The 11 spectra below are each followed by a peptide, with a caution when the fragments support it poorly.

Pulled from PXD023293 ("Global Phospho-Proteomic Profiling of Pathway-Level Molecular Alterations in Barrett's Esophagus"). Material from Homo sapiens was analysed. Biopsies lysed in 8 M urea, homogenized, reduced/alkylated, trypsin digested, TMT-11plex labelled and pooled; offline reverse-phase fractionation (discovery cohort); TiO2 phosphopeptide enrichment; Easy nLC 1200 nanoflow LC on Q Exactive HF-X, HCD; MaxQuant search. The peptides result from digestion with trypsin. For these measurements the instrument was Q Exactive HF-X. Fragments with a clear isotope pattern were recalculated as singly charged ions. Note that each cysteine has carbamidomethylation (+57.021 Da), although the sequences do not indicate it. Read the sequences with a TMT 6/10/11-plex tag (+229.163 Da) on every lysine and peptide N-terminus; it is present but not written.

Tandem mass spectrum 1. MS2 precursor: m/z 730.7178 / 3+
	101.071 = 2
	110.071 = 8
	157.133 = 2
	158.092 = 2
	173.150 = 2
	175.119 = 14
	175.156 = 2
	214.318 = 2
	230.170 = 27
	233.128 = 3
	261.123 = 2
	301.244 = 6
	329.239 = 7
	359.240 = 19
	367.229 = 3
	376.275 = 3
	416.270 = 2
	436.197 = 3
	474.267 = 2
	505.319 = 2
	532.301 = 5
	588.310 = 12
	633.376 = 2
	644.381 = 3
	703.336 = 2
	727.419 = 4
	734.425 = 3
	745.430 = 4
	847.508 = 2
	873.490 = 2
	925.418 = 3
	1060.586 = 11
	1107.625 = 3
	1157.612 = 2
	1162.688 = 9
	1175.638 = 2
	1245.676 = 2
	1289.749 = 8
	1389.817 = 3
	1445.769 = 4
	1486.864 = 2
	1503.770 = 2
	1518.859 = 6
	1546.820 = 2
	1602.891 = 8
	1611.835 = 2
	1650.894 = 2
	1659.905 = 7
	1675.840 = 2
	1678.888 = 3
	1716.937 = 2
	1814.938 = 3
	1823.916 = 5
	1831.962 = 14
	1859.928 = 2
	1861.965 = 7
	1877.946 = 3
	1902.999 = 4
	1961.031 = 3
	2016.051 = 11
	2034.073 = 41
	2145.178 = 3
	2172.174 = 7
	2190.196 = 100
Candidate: HPDLKTDGFGIDTCR
How sure: probable
Error: +0.5 ppm
Fragment ions: H immonium 110.071, y1-NH3 158.092, y1 175.119, tag ion 230.170, b1 367.229, y3 436.197, y8 925.418, y12 1611.835, y14 1823.916

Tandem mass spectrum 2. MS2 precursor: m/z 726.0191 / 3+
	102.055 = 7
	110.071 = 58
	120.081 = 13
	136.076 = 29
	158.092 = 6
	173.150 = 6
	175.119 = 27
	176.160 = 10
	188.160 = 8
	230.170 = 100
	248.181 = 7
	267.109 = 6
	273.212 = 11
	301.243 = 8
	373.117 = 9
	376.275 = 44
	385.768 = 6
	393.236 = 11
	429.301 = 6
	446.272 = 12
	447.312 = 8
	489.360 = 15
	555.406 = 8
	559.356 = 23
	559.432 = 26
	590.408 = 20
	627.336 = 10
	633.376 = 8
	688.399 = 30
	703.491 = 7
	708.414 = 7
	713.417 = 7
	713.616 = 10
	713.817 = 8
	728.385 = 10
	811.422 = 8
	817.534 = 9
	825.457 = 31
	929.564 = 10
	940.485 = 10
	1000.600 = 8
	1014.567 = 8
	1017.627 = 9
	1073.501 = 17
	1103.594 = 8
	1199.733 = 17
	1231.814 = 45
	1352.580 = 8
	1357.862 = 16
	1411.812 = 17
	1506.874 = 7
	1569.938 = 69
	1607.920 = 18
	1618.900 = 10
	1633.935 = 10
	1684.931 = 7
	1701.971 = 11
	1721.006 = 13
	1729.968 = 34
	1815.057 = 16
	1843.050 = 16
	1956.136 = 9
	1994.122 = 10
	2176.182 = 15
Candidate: YFSTTEDYDHEITGLR
How sure: secure
Error: +1.4 ppm
Fragment ions: E immonium 102.055, H immonium 110.071, F immonium 120.081, Y immonium 136.076, y1-NH3 158.092, y1 175.119, tag ion 230.170, b1 393.236, y4 446.272, y5 559.356, b3 627.336, y6 688.399, b4 728.385, b5-H2O 811.422, y7 825.457, y8 940.485, b7 1073.501

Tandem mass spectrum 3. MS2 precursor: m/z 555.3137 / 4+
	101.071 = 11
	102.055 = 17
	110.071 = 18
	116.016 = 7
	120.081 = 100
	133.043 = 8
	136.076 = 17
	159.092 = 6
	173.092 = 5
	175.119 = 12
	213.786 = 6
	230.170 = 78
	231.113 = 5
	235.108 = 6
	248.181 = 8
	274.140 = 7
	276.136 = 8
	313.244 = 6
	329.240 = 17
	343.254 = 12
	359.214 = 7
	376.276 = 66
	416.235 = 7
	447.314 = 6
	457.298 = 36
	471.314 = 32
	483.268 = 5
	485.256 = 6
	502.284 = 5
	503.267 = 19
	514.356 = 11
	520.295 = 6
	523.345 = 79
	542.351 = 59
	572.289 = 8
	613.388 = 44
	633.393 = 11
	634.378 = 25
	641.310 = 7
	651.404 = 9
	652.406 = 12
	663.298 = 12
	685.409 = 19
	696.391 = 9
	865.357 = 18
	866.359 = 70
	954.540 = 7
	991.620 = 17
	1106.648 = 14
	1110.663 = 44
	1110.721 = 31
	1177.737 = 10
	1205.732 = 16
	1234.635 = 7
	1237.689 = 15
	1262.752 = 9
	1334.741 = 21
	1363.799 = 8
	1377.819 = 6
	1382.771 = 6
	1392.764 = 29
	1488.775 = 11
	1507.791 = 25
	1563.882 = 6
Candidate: LQAAVDGPMDKKEE
How sure: secure
Error: -1.2 ppm
Fragment ions: Q immonium 101.071, E immonium 102.055, tag ion 230.170, b1 343.254, b2 471.314, a3 514.356, b3 542.351, b4 613.388, y8++ 696.391, y4 991.620, y5 1106.648, y6 1237.689, y7 1334.741, y9-H2O 1488.775

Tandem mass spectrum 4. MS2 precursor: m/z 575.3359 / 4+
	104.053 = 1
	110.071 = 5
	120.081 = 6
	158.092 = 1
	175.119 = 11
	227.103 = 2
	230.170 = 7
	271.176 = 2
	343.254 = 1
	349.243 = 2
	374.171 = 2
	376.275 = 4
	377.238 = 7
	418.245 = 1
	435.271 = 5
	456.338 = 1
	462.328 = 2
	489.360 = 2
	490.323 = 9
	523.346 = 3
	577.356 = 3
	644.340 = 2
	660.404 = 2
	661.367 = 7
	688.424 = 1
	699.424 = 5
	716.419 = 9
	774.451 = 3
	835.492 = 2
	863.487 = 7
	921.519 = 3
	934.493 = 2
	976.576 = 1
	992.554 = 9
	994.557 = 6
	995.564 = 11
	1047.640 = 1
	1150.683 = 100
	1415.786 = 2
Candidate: ILQDIASGSHPFSQVLK
How sure: probable
Error: -0.2 ppm
Fragment ions: H immonium 110.071, F immonium 120.081, tag ion 230.170, b1 343.254, y1 376.275, b2 456.338, y2 489.360, b4 699.424, y7 1047.640, y11 1415.786

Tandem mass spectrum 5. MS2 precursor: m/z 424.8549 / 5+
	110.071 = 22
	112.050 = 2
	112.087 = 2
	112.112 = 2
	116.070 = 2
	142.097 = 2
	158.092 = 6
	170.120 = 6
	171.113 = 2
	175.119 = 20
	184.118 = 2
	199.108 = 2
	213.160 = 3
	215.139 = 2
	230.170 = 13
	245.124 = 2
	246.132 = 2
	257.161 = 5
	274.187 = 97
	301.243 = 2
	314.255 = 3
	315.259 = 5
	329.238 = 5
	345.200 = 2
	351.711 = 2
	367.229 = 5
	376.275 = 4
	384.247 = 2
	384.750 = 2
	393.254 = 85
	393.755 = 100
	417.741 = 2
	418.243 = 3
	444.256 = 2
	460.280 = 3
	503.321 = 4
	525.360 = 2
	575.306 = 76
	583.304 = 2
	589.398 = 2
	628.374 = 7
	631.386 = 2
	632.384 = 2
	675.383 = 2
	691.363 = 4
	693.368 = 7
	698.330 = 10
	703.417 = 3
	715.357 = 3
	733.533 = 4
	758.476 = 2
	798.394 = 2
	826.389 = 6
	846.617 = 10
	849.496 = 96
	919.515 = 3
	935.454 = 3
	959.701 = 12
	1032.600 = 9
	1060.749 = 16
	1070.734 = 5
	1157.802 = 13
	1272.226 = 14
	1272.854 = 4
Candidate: HSEDQHPTILKK
How sure: probable
Error: +1.1 ppm
Fragment ions: H immonium 110.071, b1++ 184.118, tag ion 230.170, b1 367.229, y1 376.275, b3 583.304, b4 698.330, y2 733.533, a5 798.394, b5 826.389, y3 846.617, y4 959.701, y5 1060.749, y6 1157.802

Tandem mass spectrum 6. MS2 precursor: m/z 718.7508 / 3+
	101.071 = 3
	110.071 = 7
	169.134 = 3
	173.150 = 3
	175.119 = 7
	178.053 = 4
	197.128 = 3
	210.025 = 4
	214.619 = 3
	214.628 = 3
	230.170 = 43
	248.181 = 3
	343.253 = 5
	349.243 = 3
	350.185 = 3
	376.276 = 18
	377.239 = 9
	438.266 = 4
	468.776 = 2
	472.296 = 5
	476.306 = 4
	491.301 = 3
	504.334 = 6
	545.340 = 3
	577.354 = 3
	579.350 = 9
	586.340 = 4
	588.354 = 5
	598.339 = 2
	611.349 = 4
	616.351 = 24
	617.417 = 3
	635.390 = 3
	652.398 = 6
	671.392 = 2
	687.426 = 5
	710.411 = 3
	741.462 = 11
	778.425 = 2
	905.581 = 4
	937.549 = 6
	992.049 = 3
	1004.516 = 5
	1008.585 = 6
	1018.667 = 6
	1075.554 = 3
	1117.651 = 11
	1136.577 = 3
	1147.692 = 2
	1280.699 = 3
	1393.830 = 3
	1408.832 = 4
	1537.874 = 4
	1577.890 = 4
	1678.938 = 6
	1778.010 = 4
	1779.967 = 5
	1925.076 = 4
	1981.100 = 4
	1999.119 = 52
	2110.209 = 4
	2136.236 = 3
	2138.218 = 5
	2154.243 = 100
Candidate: FVTSNTQELGKDK
How sure: probable
Error: +0.2 ppm
Fragment ions: Q immonium 101.071, tag ion 230.170, a1 349.243, y1 376.276, b1 377.239, b2 476.306, y2 491.301, b3 577.354, b5 778.425, y4 905.581, y5 1018.667, b8 1136.577, y10 1577.890, y11 1678.938, y12 1778.010, precursor 2154.243

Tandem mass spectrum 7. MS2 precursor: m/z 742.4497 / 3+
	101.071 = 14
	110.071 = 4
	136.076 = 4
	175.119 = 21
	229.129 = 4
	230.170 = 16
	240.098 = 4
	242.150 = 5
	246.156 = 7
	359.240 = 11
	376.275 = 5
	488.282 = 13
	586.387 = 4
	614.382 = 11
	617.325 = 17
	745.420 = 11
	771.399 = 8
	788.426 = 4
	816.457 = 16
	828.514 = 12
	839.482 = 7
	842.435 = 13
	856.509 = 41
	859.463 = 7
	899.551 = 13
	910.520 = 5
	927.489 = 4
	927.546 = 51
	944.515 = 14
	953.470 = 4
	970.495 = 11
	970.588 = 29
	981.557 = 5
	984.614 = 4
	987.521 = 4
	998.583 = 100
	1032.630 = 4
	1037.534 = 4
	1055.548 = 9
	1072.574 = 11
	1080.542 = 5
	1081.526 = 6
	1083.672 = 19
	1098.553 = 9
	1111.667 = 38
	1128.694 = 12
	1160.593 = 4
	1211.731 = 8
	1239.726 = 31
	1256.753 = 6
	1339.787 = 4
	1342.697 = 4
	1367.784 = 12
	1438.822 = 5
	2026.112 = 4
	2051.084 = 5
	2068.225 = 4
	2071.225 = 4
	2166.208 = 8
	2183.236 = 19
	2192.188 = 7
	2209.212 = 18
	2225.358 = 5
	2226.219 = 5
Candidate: ACLTKPAFLEFLK
How sure: uncertain
Fragment ions: tag ion 230.170, y1 376.275, b5 1032.630, b6-H2O 1111.667

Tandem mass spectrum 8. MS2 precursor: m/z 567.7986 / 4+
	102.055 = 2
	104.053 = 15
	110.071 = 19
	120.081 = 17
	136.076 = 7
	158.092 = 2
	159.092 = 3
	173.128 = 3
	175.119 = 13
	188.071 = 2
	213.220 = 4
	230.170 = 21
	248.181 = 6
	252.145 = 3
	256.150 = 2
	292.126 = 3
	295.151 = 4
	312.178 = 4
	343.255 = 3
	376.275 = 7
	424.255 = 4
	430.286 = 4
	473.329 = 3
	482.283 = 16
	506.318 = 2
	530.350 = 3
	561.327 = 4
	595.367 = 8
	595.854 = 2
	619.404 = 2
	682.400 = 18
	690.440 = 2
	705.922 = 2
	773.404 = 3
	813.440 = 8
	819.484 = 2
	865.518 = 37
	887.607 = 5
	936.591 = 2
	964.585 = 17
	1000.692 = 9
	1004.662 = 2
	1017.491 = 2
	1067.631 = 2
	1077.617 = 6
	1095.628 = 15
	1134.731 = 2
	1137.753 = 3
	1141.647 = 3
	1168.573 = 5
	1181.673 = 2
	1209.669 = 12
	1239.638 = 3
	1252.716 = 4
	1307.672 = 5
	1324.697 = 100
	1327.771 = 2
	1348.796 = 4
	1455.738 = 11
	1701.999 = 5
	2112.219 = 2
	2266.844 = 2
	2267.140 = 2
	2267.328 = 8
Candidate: KYDVMNDMMSLGIHR
How sure: secure
Error: +1.0 ppm
Fragment ions: M immonium 104.053, H immonium 110.071, Y immonium 136.076, y1-NH3 158.092, y1 175.119, tag ion 230.170, y2-NH3 295.151, y2 312.178, b3-H2O++ 424.255, y4 482.283, y5 595.367, y6 682.400, y7 813.440, b3 865.518, a4 936.591, b4 964.585, a5 1067.631, b5-H2O 1077.617, b5 1095.628, a6 1181.673, b6 1209.669, b7-NH3 1307.672, b7 1324.697, b8 1455.738

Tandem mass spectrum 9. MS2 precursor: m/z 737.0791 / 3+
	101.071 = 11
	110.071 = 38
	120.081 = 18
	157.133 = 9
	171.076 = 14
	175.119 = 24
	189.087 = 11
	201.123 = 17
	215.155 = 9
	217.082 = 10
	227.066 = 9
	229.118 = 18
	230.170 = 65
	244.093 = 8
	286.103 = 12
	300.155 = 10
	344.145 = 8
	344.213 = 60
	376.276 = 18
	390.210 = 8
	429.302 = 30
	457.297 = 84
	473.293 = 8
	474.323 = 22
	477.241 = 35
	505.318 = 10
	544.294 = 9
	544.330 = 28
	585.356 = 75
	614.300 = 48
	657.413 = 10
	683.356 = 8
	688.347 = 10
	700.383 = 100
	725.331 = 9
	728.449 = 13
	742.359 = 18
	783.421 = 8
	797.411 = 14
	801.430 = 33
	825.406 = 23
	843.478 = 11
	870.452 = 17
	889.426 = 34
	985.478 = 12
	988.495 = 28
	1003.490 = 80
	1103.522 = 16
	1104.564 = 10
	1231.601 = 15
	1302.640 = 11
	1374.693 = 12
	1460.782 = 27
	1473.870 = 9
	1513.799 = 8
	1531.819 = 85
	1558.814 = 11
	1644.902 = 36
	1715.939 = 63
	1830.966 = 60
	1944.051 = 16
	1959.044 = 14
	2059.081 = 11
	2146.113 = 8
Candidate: AQDGSHPLSLQDLIEK
How sure: favoured
Other possibilities: AVGSIAYLFFTNRHEVR, outside chance
Fragment ions, assuming the first: Q immonium 101.071, H immonium 110.071, tag ion 230.170, y1 376.276, y2 505.318, b3 544.294, y7++ 544.330, b5 688.347, a6 797.411, b6 825.406, b9-H2O 1104.564

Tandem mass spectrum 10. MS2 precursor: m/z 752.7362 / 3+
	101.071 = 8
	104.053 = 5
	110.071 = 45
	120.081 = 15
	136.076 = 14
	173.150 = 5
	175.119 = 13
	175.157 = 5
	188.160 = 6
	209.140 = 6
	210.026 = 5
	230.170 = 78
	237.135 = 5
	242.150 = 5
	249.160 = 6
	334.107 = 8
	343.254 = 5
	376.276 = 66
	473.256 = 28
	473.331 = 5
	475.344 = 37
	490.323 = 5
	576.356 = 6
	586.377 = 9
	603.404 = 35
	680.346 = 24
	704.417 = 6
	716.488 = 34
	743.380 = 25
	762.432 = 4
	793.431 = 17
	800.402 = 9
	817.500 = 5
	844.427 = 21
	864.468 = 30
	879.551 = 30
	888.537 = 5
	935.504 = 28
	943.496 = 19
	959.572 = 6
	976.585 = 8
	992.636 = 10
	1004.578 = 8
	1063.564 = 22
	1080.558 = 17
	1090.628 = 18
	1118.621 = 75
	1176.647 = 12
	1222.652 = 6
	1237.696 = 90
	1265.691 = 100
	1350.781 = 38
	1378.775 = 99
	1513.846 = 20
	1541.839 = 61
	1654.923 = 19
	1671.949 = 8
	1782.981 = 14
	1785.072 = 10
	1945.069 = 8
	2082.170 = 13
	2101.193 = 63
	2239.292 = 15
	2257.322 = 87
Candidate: TFSDLAAQLHVTPGSAQQR
How sure: secure
Error: +0.3 ppm
Fragment ions: Q immonium 101.071, H immonium 110.071, F immonium 120.081, y1 175.119, tag ion 230.170, b4 680.346, y7 743.380, b5 793.431, y8 844.427, b6 864.468, b7 935.504, y9 943.496, b8 1063.564, y10 1080.558, b9 1176.647

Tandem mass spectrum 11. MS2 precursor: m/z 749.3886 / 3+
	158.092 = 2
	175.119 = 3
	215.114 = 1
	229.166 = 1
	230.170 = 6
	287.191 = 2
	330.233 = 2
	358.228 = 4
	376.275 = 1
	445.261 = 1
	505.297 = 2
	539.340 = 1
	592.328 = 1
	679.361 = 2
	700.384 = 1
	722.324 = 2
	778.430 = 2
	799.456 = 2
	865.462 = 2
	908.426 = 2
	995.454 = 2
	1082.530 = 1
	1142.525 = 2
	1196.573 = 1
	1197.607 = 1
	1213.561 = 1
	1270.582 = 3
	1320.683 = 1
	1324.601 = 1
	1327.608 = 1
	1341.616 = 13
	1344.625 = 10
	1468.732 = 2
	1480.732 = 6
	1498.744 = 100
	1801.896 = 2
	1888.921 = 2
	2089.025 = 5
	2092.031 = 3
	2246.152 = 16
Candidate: QSPASPERDYSPYYK
How sure: probable
Error: +0.8 ppm
Fragment ions: tag ion 230.170, a1 330.233, b1 358.228, y1 376.275, b2 445.261, y2 539.340, b5 700.384, y4 799.456, b9 1197.607, y8 1320.683, y13 1801.896, y14 1888.921, precursor 2246.152